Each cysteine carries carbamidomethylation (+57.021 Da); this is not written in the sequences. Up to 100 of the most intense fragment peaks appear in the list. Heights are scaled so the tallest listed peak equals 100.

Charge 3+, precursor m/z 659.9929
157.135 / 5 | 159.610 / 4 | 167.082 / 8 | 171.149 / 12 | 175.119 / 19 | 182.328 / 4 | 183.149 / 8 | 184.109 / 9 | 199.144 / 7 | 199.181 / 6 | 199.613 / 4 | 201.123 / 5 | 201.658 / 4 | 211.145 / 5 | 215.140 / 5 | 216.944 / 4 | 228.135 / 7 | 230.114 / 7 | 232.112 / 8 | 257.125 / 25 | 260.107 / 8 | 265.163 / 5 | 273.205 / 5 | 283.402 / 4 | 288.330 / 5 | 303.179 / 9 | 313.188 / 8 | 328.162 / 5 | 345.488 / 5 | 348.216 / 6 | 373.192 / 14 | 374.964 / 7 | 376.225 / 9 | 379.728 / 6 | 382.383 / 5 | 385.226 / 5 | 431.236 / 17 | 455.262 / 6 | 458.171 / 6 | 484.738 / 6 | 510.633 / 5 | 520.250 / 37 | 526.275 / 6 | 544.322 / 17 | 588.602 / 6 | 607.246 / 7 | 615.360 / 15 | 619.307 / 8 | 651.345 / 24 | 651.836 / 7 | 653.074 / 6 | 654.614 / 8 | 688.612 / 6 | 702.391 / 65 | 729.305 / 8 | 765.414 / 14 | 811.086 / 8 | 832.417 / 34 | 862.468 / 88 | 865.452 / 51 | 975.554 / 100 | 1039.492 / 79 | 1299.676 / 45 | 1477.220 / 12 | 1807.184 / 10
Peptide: AGQAQADLETQYSALQQR, probability 0.99
Calculated monoisotopic mass: 1976.9552 Da
Mass error: +0.9 ppm
Backbone bonds with an ion: 9 of 17
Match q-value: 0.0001
Protein match: Golgb1 protein (Golgb1, B2RWW2)
Organism: Mus musculus
Precursor neutral mass: 1976.957 Da
Ion assignments:
y1: 175.119
y2: 303.179
y3: 431.236
y4: 544.322
y5: 615.360
y6: 702.391
y7: 865.452
b3: 257.125
b4: 328.162
int ALQ: 313.188

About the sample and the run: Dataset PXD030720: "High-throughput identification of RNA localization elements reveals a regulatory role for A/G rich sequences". Taxon: Mus musculus. For digestion, trypsin was used. Instrument for these spectra: Q Exactive HF. Fragment m/z values are singly charged equivalents where a charge could be assigned, and as recorded otherwise.